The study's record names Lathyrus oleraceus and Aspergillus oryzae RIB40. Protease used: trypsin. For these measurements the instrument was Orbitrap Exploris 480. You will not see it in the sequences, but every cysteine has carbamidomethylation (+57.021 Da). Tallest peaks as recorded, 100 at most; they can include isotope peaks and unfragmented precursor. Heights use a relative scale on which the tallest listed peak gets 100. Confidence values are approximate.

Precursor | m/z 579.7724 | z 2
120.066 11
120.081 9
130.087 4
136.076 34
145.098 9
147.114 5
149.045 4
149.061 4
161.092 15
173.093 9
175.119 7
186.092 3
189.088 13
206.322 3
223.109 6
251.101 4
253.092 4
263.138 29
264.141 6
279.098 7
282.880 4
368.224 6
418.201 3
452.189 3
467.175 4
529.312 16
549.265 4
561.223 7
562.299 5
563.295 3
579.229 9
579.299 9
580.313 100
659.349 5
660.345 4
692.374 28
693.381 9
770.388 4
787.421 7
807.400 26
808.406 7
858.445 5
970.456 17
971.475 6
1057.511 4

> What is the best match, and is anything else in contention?
TSYDYGSPLR (confidence 0.99)

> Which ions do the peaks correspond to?
y1+ +R = 175.12 | y5+ = 529.31 | y6+ +Y = 692.37 | y7+ +D = 807.40 | y8+ +Y = 970.46 | y9+ +S = 1057.51 | b2+ +TS = 189.09 | b4+ +YD = 467.18 | y3-NH3+ = 368.22 | a2+ = 161.09 | int(SY-CO) = 223.11 | int(SY) = 251.10 | int(YD) = 279.10 | Y immonium = 136.08 | y6+ iso1 = 693.38 | y7+ iso1 = 808.41

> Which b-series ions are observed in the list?
b2 and b4.

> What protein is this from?
Probable beta-galactosidase C (lacC, Q2UMD5, Aspergillus oryzae), residues 349 to 358.

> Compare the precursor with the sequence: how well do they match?
The theoretical value, m/z 579.7749, yields a relative error of -4.4 ppm.

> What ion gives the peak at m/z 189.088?
The ion b2+ gives the peak at m/z 189.088; it corresponds to the first 2 residues (TS), charge 1+.